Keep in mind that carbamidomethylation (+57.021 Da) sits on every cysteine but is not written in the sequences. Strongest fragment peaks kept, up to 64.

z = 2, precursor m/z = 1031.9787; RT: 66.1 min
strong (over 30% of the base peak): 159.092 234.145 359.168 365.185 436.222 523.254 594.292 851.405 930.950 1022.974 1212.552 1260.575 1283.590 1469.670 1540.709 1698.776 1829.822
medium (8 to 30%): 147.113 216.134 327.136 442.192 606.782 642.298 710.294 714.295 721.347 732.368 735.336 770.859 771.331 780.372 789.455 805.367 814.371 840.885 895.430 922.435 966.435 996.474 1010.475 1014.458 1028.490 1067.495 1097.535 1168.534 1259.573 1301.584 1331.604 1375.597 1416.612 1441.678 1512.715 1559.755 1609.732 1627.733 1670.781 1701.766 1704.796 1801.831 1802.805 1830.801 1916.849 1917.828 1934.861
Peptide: SDRPYLYTTDAWASAMSK
Assignment confidence: firm
Other candidates: nothing close
Modified residues: none
Molecular formula: C91H135N23O30S
Monoisotopic mass: 2061.9466 Da
Bond coverage: 14 of 17
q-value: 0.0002
Protein: Thiol oxidoreductase (PBR_0669, D8DZR2)
Taxon: Segatella baroniae
Stretches of unproven order: S1-D2, P4-L6
Fragment matches: 147.113 -> y1+; 159.092 -> immonium W; 216.134 -> y2-H2O+; 234.145 -> y2+; 359.168 -> b3+; 365.185 -> y3+; 436.222 -> y4+; 523.254 -> y5+; 594.292 -> y6+; 606.782 -> b10++; 642.298 -> b11++; 732.368 -> b6+; 735.336 -> b12++; 770.859 -> b13++; 780.372 -> y7+; 805.367 -> b14-H2O++; 814.371 -> b14++; 840.885 -> b15-H2O++; 851.405 -> y8+; 895.430 -> b7+; 922.435 -> y16-NH3++; 930.950 -> y16++; 966.435 -> y9+; 996.474 -> b8+; 1022.974 -> precursor-H2O++; 1097.535 -> b9+; 1168.534 -> y11+; 1212.552 -> b10+; 1283.590 -> b11+; 1331.604 -> y12+; 1441.678 -> a12+; 1469.670 -> b12+; 1512.715 -> a13+; 1540.709 -> b13+; 1609.732 -> b14-H2O+; 1627.733 -> b14+; 1670.781 -> a15+; 1698.776 -> b15+; 1704.796 -> y15+; 1801.831 -> a16+; 1829.822 -> b16+; 1916.849 -> b17+

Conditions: Species sampled: Segatella baroniae B14. Recorded for this sample: strain: B14; material: cells; medium: M2-B. Protein digestion was performed with trypsin. Spectra were recorded on Q Exactive HF using HCD fragmentation.